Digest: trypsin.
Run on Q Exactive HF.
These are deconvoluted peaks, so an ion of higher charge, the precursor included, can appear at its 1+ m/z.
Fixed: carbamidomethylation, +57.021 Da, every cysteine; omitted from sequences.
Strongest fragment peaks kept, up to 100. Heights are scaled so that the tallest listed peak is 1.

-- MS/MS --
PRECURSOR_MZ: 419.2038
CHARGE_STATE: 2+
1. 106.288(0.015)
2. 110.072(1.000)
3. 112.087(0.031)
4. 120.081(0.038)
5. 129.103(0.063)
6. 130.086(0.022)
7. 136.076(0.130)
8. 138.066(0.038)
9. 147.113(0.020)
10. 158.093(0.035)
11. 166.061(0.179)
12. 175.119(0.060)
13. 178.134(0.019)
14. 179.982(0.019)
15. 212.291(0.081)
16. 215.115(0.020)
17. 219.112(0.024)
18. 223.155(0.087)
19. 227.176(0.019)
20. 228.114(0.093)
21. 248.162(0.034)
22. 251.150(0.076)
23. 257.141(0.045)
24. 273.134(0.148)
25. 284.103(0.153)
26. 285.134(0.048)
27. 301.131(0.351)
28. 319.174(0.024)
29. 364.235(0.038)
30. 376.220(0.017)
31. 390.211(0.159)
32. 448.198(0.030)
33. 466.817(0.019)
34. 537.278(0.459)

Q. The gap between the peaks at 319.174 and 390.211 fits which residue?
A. A difference of 71.037 is observed; it matches alanine (A), residue mass 71.037.

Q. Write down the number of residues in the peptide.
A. Its length is 7 residues.

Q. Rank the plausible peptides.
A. YHFASGR
ID confidence: very strong, 98%

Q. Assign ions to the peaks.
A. 110.072 [imm H], 112.087 [imm R-NH3], 120.081 [imm F], 136.076 [imm Y], 158.093 [y1-NH3], 175.119 [y1], 215.115 [y2-NH3], 219.112 [internal-FA], 257.141 [internal-HF-CO], 273.134 [a2], 285.134 [internal-HF], 301.131 [b2], 319.174 [y3], 390.211 [y4], 448.198 [b3], 537.278 [y5]

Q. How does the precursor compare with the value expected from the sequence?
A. The calculated m/z is 419.2037, so the error is +0.1 ppm.

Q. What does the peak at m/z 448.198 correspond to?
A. Assignment for m/z 448.198: b3, i.e. the first 3 residues (YHF), charge 1+.